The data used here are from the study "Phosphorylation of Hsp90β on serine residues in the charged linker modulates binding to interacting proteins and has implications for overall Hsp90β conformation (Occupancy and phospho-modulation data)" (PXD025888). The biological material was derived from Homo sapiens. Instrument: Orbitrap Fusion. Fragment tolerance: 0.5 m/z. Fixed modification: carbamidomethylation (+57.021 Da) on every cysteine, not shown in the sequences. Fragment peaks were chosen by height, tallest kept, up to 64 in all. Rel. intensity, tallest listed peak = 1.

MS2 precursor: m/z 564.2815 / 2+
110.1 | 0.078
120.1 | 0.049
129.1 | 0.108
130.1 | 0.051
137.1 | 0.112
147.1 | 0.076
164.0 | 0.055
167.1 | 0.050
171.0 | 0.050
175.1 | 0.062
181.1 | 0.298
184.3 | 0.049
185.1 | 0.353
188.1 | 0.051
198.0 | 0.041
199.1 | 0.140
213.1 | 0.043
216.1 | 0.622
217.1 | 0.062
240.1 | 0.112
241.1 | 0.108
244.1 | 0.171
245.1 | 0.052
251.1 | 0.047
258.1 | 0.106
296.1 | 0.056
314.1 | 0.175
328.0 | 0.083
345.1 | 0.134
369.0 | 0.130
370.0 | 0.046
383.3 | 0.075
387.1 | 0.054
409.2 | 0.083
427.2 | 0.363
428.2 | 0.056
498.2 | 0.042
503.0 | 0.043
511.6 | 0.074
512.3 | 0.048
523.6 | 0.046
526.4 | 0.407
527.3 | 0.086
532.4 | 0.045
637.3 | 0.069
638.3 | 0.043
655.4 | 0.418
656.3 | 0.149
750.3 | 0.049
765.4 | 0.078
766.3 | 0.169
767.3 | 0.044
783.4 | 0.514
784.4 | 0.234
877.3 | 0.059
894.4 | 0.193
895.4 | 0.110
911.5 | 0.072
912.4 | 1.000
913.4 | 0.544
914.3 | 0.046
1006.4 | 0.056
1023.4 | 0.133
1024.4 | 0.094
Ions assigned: {"185.1": "y1", "314.1": "y2", "427.2": "y3", "526.4": "y4", "655.4": "y5", "783.4": "y6", "912.4": "y7", "216.1": "b2", "345.1": "b3", "167.1": "y1-H2O", "296.1": "y2-H2O", "409.2": "y3-H2O", "637.3": "y5-H2O", "765.4": "y6-H2O", "766.3": "y6-NH3", "894.4": "y7-H2O", "1023.4": "y8-NH3", "198.0": "b2-H2O", "199.1": "b2-NH3", "328.0": "b3-NH3", "188.1": "a2", "428.2": "y3 isotope", "527.3": "y4 isotope", "656.3": "y5 isotope", "767.3": "y6-NH3 isotope", "784.4": "y6 isotope", "895.4": "y7-H2O isotope", "913.4": "y7 isotope", "1024.4": "y8-NH3 isotope"}
Candidates, best first:
  SQEQEVLER[+10.0083] (99%)
Formula: C39[13C]6H76N10[15N]4O19
Precursor mass error: -0.8 ppm
Cleavages seen: 7 of 8
Precursor neutral mass: 1126.548 Da